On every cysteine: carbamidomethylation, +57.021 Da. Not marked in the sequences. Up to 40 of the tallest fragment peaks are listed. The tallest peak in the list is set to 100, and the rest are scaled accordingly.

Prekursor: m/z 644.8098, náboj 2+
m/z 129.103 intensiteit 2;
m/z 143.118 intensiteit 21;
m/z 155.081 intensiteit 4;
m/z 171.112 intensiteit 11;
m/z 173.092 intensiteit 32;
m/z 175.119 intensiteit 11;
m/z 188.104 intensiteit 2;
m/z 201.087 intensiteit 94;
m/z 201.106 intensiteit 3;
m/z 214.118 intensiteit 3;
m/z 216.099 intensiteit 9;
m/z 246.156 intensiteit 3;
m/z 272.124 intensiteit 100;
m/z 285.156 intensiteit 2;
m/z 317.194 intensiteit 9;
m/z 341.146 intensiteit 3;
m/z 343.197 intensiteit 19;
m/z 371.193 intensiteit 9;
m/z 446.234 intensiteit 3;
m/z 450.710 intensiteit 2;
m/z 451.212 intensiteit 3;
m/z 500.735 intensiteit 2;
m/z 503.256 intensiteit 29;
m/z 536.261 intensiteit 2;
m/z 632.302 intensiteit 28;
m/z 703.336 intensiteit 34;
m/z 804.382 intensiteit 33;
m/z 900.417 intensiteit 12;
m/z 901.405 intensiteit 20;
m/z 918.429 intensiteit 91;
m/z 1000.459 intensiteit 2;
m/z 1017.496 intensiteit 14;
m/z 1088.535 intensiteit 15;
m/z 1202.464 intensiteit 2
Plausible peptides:
* AEAVNTAEGEAAR | almost certain
Formula: C51H85N17O22
Explained intensity: 98%
Bond coverage: 11 of 12
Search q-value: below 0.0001
Protein: Protein HflK (Pden_3670, A1B893)
Protein positions: 319-331
Species: Paracoccus denitrificans
Precursor neutral mass: 1287.605 Da
Peaks accounted for:
175.119 → y1
246.156 → y2
317.194 → y3
446.234 → y4
503.256 → y5
632.302 → y6
703.336 → y7
804.382 → y8
918.429 → y9
1017.496 → y10
1088.535 → y11
201.087 → b2
272.124 → b3
371.193 → b4
900.417 → y9-H2O
901.405 → y9-NH3
450.710 → y9-H2O(2+)
1000.459 → y10-NH3
500.735 → y10-NH3(2+)
536.261 → y11-NH3(2+)
173.092 → a2
343.197 → a4
143.118 → int(AV-CO)
171.112 → int(AV)
188.104 → int(NT-CO)
214.118 → int(VN)
216.099 → int(NT)
285.156 → int(AVN)
451.212 → y9-H2O(2+) 13C

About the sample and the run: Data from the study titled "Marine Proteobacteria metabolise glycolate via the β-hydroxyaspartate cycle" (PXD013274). In terms of species, the sample is from Paracoccus denitrificans PD1222. Sample details: strain: PD1222; material: cells; time: mid-exponential phase; extract: SDS lysate, tryptic peptides (SP3). Digest: trypsin. These spectra were measured on Q Exactive.